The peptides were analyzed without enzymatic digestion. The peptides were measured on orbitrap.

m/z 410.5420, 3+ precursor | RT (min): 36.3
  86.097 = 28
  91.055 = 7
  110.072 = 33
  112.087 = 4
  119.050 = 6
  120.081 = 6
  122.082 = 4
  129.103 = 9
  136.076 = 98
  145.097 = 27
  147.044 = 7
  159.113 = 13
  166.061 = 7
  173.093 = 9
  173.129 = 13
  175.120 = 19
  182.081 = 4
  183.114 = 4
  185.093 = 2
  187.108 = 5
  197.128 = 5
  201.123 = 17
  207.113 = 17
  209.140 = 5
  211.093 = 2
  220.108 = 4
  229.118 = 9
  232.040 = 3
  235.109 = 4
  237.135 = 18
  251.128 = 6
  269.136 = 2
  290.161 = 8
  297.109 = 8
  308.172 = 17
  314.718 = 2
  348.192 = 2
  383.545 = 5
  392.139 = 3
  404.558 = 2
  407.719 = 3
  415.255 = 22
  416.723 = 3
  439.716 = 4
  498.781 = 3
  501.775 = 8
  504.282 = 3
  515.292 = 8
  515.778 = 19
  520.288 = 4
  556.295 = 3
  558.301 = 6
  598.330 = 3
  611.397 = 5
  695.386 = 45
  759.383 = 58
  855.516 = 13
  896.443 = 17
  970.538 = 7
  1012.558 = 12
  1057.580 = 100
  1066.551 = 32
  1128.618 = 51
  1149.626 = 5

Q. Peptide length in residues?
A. Residue count: 11.

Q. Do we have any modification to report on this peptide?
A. Yes, list oxidation on M6.

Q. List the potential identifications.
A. YAVHPM[Oxidation]SPVGR
Confidence in the match: very high

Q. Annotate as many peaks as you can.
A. 110.072 (imm H); 112.087 (imm R-NH3); 136.076 (imm Y); 175.120 (y1); 207.113 (a2); 235.109 (b2); 308.172 (internal AVH); 439.716 (y8-H2O^2+); 515.292 (y5); 598.330 (y6-CH4SO); 695.386 (y7-CH4SO); 759.383 (y7); 896.443 (y8); 1066.551 (y10)

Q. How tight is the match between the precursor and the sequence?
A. Theory gives m/z 410.5414; the error is then +1.5 ppm.